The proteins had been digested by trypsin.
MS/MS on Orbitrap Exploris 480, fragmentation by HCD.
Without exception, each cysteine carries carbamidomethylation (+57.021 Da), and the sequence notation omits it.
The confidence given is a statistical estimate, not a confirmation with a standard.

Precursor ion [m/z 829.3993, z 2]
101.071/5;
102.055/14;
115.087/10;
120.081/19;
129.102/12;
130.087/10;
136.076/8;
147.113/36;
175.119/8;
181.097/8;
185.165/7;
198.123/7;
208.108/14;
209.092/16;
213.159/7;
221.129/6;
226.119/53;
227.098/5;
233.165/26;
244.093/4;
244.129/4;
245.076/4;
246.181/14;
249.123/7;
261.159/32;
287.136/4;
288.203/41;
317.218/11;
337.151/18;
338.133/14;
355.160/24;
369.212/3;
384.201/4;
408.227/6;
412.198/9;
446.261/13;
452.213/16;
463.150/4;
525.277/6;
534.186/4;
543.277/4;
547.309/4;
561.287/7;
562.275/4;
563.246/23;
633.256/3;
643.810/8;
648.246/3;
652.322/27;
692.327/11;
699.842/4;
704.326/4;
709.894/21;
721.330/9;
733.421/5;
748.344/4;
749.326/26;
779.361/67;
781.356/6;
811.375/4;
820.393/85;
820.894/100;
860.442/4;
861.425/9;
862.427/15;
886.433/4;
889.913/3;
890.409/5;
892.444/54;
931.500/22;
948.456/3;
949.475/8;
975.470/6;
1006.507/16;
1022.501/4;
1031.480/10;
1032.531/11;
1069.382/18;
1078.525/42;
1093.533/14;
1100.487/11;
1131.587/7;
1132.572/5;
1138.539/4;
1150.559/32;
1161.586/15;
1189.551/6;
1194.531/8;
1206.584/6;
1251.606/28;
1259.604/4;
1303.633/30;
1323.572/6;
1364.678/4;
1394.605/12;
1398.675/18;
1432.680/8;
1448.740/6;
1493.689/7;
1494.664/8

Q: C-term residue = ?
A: Lysine, i.e. K.

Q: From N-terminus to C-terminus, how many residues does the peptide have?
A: Number of residues: 14.

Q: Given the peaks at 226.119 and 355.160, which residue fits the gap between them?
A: Measured gap 129.041 versus residue mass 129.043: a match to glutamate (E).

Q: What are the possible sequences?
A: {"QPEPQWLSMDEAVK": "confident, 99%"}

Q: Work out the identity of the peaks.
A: y1 = 147.113, y2 = 246.181, y3 = 317.218, y4 = 446.261, y5 = 561.287, y6 = 692.327, y7 = 779.361, y8 = 892.444, y9 = 1078.525, y10 = 1206.584, y11 = 1303.633, y11 2+ = 652.322, y12 = 1432.680, b2 = 226.119, b3 = 355.160, b4 = 452.213, y1-H2O = 129.102, y1-NH3 = 130.087, y5-H2O = 543.277, y10-NH3 = 1189.551, y11-NH3 2+ = 643.810, b2-H2O = 208.108, b2-NH3 = 209.092, b3-H2O = 337.151, b3-NH3 = 338.133, b5-NH3 = 563.246, b6-H2O = 748.344, b6-NH3 = 749.326, b7-H2O = 861.425, b8-H2O = 948.456, b10-H2O = 1194.531, b11-H2O = 1323.572, b12-H2O = 1394.605, b13-NH3 = 1494.664, a1 = 101.071, a2 = 198.123, precursor-H2O 2+ = 820.393, internal DE = 245.076, internal PQW = 412.198, internal SMDE = 463.150, imm E = 102.055, precursor-H2O 2+ M+1 = 820.894
Likely co-fragmented peptide: IFFTGSGSESVDTALK, charge 2, m/z 829.92; its peaks: b2 = 261.159, b3 = 408.227, y5 = 547.309, y10 = 1006.507, y11 = 1093.533, y12 = 1150.559, y13 = 1251.606, y14 = 1398.675